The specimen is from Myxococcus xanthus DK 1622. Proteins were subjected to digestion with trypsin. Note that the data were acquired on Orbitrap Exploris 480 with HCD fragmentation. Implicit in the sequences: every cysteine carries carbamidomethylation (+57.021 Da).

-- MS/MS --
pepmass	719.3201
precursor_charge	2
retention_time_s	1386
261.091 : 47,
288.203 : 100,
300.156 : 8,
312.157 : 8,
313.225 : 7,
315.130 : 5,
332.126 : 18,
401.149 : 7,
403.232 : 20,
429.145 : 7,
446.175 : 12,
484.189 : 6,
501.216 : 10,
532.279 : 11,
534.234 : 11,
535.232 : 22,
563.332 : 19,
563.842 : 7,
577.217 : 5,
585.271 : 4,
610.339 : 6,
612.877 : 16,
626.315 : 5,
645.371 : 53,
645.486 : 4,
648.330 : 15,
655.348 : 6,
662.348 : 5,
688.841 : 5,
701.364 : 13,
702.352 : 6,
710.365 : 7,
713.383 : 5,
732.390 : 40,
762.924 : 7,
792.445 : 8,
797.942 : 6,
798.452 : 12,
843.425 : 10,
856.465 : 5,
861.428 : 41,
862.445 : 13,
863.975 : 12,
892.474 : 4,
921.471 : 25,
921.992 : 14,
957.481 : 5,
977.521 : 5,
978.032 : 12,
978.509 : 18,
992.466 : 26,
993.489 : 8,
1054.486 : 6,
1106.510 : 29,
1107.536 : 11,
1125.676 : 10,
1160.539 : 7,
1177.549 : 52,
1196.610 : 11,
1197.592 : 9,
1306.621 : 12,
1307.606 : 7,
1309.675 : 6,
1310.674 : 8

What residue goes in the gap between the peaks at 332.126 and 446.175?
The spacing comes out at 114.049. That corresponds to asparagine (N), residue mass 114.043.

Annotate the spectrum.
288.203 = y2 +LR; 403.232 = y3 +N[Deamidated]; 532.279 = y4 +E; 732.390 = y6 +SL; 861.428 = y7 +E; 992.466 = y8 +M; 1106.510 = y9 +N; 1177.549 = y10 +A; 261.091 = b2 +ME; 332.126 = b3 +A; 446.175 = b4 +N; 577.217 = b5 +M; 843.425 = y7-18; 1160.539 = y10-17; 429.145 = b4-17; 315.130 = internal-EAN

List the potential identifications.
MEANMESLEN[Deamidated]LR 99%

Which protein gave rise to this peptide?
Mutual gliding-motility protein MglA (mglA, Q1DB04), residues 110 to 121.